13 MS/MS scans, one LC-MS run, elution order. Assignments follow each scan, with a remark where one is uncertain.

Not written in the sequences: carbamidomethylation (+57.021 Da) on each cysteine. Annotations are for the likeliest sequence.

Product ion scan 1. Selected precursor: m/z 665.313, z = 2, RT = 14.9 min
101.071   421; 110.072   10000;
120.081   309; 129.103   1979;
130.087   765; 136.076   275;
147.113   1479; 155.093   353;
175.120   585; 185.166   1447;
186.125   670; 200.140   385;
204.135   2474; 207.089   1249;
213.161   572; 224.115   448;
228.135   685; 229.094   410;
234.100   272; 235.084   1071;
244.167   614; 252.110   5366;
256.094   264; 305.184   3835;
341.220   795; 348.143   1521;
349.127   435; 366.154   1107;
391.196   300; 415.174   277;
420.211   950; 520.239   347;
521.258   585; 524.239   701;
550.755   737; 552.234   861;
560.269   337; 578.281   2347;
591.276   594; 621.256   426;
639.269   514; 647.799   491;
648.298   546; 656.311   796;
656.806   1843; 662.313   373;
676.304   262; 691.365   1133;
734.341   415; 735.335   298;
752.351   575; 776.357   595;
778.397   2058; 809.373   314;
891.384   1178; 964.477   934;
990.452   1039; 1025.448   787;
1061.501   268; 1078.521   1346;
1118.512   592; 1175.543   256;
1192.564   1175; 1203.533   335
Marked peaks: 110.072: imm. H, 129.103: y1-H2O, 130.087: y1-NH3, 147.113: y1, 186.125: y2-H2O, 204.135: y2, 224.115: a2, 229.094: int NN, 234.100: b2-H2O, 235.084: b2-NH3, 252.110: b2, 305.184: y3, 348.143: b3-H2O, 349.127: b3-NH3, 366.154: b3, 415.174: int NNW, 420.211: y4, 521.258: y5, 524.239: a4, 552.234: b4, 560.269: y6-H2O, 578.281: y6, 621.256: b5-H2O, 639.269: b5, 656.311: precursor-H2O^2+, 656.806: precursor-NH3^2+, 691.365: y7, 734.341: b6-H2O, 752.351: b6, 778.397: y8, 809.373: b7, 964.477: y9, 1025.448: b9, 1061.501: y10-NH3, 1078.521: y10, 1175.543: y11-NH3, 1192.564: y11
Peptide call: HNNWSLGTDTGK
Estimated confidence: 99%
Competing matches: none in contention
Theoretical neutral mass: 1328.6109 Da

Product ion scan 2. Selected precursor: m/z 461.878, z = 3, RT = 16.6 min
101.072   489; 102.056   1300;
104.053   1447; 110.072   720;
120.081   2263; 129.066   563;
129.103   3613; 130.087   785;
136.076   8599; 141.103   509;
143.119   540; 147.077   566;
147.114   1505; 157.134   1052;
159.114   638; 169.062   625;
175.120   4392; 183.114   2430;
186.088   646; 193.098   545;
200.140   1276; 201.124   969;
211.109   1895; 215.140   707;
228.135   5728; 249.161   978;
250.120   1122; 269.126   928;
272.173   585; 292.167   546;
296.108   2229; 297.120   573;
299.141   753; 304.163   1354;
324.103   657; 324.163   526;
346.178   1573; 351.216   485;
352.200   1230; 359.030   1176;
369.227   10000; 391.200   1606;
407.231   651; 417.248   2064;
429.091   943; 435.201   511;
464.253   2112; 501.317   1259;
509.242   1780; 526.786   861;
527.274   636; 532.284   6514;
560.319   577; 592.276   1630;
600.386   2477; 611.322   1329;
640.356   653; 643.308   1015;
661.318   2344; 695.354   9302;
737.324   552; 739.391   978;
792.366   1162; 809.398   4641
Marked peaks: 102.056: imm. E, 104.053: imm. M, 136.076: imm. Y, 175.120: y1, 292.167: b2, 304.163: y2, 417.248: y3, 592.276: b5, 643.308: y5-H2O, 661.318: y5, 792.366: y6
Peptide call: YKNADMEDLER
Estimated confidence: 99%
Competing matches: none in contention
Theoretical neutral mass: 1382.6136 Da

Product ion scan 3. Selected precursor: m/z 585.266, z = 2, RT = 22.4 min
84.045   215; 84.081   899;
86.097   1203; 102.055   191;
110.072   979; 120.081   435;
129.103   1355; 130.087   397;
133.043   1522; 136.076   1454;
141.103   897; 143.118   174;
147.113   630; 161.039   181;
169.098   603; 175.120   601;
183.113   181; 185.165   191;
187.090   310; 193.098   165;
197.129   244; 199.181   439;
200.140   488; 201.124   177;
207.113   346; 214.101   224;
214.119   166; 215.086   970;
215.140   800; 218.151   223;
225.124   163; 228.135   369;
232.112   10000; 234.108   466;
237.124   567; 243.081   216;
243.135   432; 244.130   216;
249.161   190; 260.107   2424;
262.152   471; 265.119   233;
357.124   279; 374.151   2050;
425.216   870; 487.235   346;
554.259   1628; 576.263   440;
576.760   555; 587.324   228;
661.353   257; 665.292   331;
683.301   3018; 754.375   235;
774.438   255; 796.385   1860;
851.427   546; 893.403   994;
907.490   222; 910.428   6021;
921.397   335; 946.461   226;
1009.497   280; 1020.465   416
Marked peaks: 84.045: imm. E-H2O, 86.097: imm. L/I, 102.055: imm. E, 133.043: a1, 136.076: imm. Y, 175.120: y1, 200.140: int NL-CO, 214.119: int VN, 215.140: int LE-CO, 225.124: int LE-H2O, 228.135: int NL, 232.112: a2, 243.135: int LE, 260.107: b2, 262.152: y2, 357.124: b3-NH3, 374.151: b3, 425.216: y3, 487.235: b4, 554.259: y4, 576.263: precursor-H2O^2+, 576.760: precursor-NH3^2+, 665.292: y5-H2O, 683.301: y5, 796.385: y6, 893.403: y7-NH3, 910.428: y7, 1009.497: y8
Peptide call: CVNLEEYSR
Estimated confidence: 99%
Competing matches: none in contention
Theoretical neutral mass: 1168.5183 Da

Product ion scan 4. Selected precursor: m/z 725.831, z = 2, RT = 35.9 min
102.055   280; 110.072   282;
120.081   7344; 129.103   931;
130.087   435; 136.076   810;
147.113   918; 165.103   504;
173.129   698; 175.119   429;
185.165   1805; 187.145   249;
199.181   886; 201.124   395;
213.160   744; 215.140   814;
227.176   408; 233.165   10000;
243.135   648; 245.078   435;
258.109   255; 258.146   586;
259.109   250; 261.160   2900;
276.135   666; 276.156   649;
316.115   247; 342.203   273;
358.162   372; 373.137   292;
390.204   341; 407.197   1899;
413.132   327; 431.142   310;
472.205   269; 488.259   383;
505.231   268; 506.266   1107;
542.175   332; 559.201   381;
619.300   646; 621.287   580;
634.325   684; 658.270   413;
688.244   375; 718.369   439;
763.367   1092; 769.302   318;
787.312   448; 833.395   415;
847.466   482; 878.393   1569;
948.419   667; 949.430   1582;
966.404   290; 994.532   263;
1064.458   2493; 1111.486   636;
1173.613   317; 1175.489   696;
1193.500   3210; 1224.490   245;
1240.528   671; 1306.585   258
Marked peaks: 102.055: imm. E, 175.119: y1, 199.181: a2, 227.176: b2, 621.287: y5, 966.404: y8, 1224.490: y10
Peptide call: LLEETDEPSMMR
Estimated confidence: 90%
Competing matches: none in contention
Theoretical neutral mass: 1449.6480 Da

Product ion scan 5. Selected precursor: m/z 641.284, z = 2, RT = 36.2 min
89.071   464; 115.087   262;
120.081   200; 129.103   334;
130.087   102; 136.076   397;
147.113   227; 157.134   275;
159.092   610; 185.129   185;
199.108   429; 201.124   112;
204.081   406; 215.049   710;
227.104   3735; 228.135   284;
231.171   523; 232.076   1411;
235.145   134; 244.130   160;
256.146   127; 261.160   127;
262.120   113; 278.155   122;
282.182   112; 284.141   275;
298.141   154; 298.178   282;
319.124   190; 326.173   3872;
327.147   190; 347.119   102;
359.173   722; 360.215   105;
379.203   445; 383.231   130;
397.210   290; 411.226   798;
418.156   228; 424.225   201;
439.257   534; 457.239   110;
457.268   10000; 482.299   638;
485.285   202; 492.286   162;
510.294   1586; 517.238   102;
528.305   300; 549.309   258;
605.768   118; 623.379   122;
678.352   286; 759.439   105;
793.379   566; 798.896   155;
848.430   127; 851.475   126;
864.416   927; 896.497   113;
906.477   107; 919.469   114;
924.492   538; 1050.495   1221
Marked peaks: 129.103: y1-H2O, 130.087: y1-NH3, 147.113: y1, 159.092: imm. W, 204.081: a2, 232.076: b2, 278.155: y2, 379.203: y3, 418.156: b3, 492.286: y4, 517.238: y9-NH3^2+, 549.309: y5, 605.768: y10^2+, 678.352: y6, 793.379: y7, 864.416: y8, 1050.495: y9
Peptide call: ACWADEGITMK
Estimated confidence: 99%
Competing matches: none in contention
Theoretical neutral mass: 1280.5529 Da

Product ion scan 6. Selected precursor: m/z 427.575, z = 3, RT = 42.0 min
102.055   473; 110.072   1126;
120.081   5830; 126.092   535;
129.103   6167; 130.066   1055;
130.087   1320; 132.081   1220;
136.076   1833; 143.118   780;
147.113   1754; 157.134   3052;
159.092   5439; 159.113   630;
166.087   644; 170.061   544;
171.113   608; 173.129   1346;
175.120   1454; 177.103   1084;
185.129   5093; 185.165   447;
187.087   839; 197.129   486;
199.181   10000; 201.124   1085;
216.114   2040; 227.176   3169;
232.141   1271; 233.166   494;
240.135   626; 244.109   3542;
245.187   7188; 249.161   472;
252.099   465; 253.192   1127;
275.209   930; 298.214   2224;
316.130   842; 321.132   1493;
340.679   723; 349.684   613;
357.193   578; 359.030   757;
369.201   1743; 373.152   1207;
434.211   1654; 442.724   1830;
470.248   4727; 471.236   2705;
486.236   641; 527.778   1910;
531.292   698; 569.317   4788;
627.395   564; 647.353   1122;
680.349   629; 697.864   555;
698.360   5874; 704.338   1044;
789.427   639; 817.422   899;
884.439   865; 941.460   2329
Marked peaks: 102.055: imm. E, 110.072: imm. H, 143.118: int LG-CO, 159.092: imm. W, 171.113: int LG, 173.129: int VT-CO, 175.120: y1, 199.181: a2, 201.124: int VT, 216.114: int GW-CO, 227.176: b2, 232.141: y2, 244.109: int GW, 316.130: int WE, 340.679: y6-H2O^2+, 349.684: y6^2+, 357.193: int LGW, 369.201: y3, 373.152: int GWE, 434.211: y7-NH3^2+, 442.724: y7^2+, 470.248: y4, 471.236: y8^2+, 486.236: int LGWE, 527.778: y9^2+, 569.317: y5, 680.349: y6-H2O, 698.360: y6, 884.439: y7, 941.460: y8
Peptide call: LLLGWEVTHGR
Estimated confidence: 99%
Competing matches: none in contention
Theoretical neutral mass: 1279.7037 Da

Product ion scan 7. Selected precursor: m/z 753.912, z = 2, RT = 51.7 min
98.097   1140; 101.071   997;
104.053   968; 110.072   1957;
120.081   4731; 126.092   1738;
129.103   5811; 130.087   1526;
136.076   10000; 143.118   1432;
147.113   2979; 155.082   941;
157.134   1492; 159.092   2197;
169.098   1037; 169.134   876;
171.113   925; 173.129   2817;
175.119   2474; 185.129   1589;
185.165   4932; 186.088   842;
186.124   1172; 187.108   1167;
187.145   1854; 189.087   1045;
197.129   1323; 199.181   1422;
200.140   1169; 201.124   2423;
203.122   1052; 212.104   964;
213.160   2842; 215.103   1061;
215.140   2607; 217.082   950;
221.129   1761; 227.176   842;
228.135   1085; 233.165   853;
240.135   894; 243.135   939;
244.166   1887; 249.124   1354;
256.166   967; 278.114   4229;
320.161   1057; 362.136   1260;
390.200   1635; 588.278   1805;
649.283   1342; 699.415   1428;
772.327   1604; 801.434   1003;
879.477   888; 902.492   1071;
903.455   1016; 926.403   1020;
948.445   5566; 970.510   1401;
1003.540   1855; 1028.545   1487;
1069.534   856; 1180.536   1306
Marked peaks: 129.103: y1-H2O, 130.087: y1-NH3, 136.076: imm. Y, 147.113: y1, 278.114: b2, 801.434: y8, 902.492: y9, 1003.540: y10
Peptide call: YNILTTSGNPLSVK
Estimated confidence: 90%
Competing matches: none in contention
Theoretical neutral mass: 1505.8090 Da

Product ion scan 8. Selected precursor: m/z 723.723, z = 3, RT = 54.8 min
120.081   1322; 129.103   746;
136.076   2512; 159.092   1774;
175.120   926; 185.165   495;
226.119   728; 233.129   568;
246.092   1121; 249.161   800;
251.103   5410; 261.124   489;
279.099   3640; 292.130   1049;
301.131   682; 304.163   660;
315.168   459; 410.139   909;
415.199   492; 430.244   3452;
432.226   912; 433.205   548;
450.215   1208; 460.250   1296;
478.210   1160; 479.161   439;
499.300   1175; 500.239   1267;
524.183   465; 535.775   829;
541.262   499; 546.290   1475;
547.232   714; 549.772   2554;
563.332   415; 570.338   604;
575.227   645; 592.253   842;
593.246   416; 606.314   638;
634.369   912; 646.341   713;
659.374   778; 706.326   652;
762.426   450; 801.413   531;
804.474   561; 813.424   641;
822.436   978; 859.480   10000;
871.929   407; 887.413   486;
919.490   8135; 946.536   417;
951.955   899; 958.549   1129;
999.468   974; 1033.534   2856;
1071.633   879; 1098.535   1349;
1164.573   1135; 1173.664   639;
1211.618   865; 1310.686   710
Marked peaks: 120.081: imm. F, 175.120: y1, 430.244: y8^2+, 500.239: b9^2+, 541.262: b10-NH3^2+, 549.772: b10^2+, 563.332: y5, 606.314: b11^2+, 634.369: y6, 762.426: y7, 859.480: y8, 958.549: y9, 999.468: b9, 1071.633: y10, 1098.535: b10, 1211.618: b11, 1310.686: b12
Peptide call: LQHSSQFGNVLVPQAGFIAR
Estimated confidence: 90%
Competing matches: none in contention
Theoretical neutral mass: 2168.1491 Da

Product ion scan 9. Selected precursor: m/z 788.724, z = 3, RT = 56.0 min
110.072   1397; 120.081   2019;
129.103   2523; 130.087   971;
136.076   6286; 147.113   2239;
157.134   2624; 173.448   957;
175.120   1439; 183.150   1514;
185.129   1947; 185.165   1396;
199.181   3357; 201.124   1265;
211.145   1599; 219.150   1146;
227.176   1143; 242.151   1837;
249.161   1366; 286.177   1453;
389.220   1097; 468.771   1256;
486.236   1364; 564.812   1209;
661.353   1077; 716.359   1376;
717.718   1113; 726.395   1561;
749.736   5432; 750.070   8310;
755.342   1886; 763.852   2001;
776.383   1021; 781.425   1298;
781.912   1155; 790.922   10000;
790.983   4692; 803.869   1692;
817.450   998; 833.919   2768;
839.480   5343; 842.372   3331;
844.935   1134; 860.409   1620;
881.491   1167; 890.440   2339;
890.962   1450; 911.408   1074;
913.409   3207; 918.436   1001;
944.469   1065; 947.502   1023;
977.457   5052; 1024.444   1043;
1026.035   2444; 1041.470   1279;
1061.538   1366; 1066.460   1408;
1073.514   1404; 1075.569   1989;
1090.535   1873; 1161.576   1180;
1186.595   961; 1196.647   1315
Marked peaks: 129.103: y1-H2O, 130.087: y1-NH3, 136.076: imm. Y, 147.113: y1, 157.134: a2, 185.129: b2, 286.177: b3, 661.353: y6, 776.383: y7, 977.457: y9, 1073.514: y10-NH3, 1090.535: y10, 1161.576: y11
Peptide call: AITPLADGETYAAISNDGQSIEK
Estimated confidence: 90%
Competing matches: none in contention
Theoretical neutral mass: 2363.1492 Da
Probable second peptide in the scan: LYGGVHVLPPYQQASGSDWYK [z=3] - 726.395: b7, 755.342: y6, 839.480: b8, 842.372: y7, 913.409: y8, 1041.470: y9, 1196.647: b11

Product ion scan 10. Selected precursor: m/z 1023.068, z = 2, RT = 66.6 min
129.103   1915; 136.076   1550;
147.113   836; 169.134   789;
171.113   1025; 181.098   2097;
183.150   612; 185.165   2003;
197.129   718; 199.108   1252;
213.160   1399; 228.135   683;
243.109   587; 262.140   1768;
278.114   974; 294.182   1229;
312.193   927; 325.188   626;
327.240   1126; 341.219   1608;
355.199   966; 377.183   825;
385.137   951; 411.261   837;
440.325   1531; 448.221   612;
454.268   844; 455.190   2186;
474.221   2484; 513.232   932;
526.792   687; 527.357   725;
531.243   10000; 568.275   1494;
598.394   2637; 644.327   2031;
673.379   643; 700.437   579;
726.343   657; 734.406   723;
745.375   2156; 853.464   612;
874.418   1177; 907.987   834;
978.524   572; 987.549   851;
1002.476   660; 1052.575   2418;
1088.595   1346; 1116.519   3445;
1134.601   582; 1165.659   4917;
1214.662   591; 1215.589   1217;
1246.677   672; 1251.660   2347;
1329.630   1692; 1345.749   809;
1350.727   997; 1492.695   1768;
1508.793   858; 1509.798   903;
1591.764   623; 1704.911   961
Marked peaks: 129.103: y1-H2O, 136.076: imm. Y, 147.113: y1, 185.165: a2, 213.160: b2, 327.240: y3-H2O, 341.219: b3, 700.437: y7, 907.987: y18-H2O^2+, 987.549: y10, 1088.595: y11, 1251.660: y12, 1350.727: y13, 1508.793: y15, 1509.798: y15 iso1, 1704.911: y17
Peptide call: IVQPVSAVYTSAELANGVVK
Estimated confidence: 90%
Competing matches: none in contention
Theoretical neutral mass: 2044.1205 Da

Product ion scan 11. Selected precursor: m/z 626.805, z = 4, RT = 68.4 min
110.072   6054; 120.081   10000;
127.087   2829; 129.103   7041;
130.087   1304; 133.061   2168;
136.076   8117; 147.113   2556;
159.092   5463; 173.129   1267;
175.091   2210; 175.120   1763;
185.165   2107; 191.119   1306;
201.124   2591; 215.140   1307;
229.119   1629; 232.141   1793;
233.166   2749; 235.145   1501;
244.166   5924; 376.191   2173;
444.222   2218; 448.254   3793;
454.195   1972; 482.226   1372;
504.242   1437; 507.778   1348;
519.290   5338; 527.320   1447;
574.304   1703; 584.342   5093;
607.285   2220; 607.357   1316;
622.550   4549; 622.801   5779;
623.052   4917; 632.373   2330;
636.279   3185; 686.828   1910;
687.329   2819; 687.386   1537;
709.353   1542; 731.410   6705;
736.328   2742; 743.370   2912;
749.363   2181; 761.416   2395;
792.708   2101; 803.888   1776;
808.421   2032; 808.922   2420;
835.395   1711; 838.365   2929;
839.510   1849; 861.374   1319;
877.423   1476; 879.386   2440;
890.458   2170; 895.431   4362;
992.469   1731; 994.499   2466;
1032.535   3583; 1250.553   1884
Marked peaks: 110.072: imm. H, 120.081: imm. F, 129.103: y1-H2O, 130.087: y1-NH3, 136.076: imm. Y, 147.113: y1, 159.092: imm. W, 376.191: b6^2+, 482.226: y4, 504.242: b12^3+, 622.550: precursor-NH3^4+, 622.801: precursor-NH3^4+ iso1, 623.052: precursor-NH3^4+ iso2, 687.329: b11^2+, 709.353: y6, 792.708: y19^3+, 803.888: y13^2+, 877.423: y14^2+, 895.431: y7, 994.499: y8
Peptide call: KDQIEHFFDNVHVWNIYGDK
Estimated confidence: 90%
Competing matches: none in contention
Theoretical neutral mass: 2503.1921 Da

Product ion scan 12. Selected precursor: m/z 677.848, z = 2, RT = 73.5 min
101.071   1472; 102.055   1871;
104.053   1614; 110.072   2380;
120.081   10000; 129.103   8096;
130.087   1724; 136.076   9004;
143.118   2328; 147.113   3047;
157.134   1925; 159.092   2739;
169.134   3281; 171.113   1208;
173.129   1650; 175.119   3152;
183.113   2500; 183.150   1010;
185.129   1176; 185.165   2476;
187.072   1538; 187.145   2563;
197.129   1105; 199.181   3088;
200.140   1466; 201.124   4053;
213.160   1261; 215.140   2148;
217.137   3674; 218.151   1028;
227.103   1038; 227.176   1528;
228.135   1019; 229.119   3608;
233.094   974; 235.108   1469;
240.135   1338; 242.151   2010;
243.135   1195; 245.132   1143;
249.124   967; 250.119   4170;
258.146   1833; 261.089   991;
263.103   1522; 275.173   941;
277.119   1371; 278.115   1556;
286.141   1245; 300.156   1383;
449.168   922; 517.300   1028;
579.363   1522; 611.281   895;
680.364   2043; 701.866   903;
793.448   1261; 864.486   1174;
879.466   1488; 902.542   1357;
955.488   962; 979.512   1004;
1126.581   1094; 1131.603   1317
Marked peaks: 102.055: imm. E, 120.081: imm. F, 129.103: y1-H2O, 130.087: y1-NH3, 136.076: imm. Y, 147.113: y1, 200.140: y2-H2O, 201.124: a2, 218.151: y2, 229.119: b2, 300.156: int DAL, 449.168: int DFDA, 517.300: y5, 680.364: y6, 793.448: y7, 864.486: y8, 979.512: y9, 1126.581: y10
Peptide call: IDFDALYAEVAK
Estimated confidence: 99%
Competing matches: none in contention
Theoretical neutral mass: 1353.6816 Da

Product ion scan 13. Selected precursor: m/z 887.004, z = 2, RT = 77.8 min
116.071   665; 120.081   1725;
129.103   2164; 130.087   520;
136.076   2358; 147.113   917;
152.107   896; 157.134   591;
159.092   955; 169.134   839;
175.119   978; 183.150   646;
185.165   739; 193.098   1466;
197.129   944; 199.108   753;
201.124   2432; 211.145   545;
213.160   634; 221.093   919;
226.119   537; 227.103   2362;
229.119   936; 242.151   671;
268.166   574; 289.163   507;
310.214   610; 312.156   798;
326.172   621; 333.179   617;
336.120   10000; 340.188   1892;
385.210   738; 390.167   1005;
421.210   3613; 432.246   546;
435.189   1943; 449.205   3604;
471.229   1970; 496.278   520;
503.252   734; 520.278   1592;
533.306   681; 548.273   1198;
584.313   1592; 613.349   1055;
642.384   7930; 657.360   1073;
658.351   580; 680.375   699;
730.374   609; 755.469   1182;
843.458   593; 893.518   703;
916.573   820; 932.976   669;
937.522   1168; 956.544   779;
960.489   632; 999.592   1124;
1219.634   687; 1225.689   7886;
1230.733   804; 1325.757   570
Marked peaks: 129.103: a2, 130.087: y1-NH3, 147.113: y1, 916.573: y8, 1230.733: y11
Peptide call: GVGTEVNSILSLETILK
Estimated confidence: 60%
Competing matches: other (40%)

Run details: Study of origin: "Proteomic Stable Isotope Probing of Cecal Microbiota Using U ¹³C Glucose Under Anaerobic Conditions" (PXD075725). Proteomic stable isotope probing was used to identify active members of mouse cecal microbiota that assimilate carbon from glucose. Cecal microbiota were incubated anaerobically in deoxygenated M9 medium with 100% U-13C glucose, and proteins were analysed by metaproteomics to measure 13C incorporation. Recorded for this sample: organism: mouse cecal microbiota; treatment: 100% U-13C glucose labelling; medium: deoxygenated M9 medium with 0.3 g/L sodium thioglycolate; setting: anaerobic incubation. Peptides were produced with trypsin as the protease. Spectra were recorded on Orbitrap Fusion Lumos using HCD fragmentation.